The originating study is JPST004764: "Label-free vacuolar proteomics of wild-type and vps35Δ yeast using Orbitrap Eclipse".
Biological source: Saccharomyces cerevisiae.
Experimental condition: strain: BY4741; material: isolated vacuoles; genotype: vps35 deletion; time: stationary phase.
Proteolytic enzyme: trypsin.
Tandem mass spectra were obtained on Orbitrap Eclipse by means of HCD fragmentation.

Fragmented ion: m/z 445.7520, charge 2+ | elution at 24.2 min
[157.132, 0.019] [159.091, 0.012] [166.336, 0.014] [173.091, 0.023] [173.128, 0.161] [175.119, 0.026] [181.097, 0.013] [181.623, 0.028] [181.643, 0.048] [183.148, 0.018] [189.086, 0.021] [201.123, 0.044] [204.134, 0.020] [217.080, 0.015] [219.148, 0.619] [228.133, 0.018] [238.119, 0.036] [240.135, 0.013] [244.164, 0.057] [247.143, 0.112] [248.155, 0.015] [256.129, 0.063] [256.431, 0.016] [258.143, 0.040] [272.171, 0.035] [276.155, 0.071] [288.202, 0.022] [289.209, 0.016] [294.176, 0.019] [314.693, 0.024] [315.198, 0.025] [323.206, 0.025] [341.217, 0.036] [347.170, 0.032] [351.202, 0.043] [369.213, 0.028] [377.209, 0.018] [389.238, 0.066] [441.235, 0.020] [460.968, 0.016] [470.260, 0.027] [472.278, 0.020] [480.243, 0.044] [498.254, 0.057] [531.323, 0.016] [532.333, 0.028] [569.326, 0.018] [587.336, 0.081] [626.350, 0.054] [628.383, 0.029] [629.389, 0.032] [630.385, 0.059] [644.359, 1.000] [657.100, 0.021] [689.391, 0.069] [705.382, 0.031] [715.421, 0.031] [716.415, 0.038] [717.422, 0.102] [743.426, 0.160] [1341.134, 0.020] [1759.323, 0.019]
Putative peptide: FVGPTLEK [0.99]
PTMs: none
Molecular formula: C42H67N9O12
Precursor mass error: -1.7 ppm
Share of listed intensity explained: 62%
Cleavages seen: 5 of 7
Protein's organism: Saccharomyces cerevisiae
Measured neutral mass: 889.489 Da
Peak labels:
a2 219.15
internal GPT-H2O 238.12
b2 247.14
internal GPT 256.13
y2-H2O 258.14
y2 276.16
y5 2+ 294.18
internal GPTL 369.21
y3 389.24
internal PTLE 441.24
y4-H2O 472.28
y5-H2O 569.33
y5 587.34
y6-H2O 626.35
y6 644.36
y7 743.43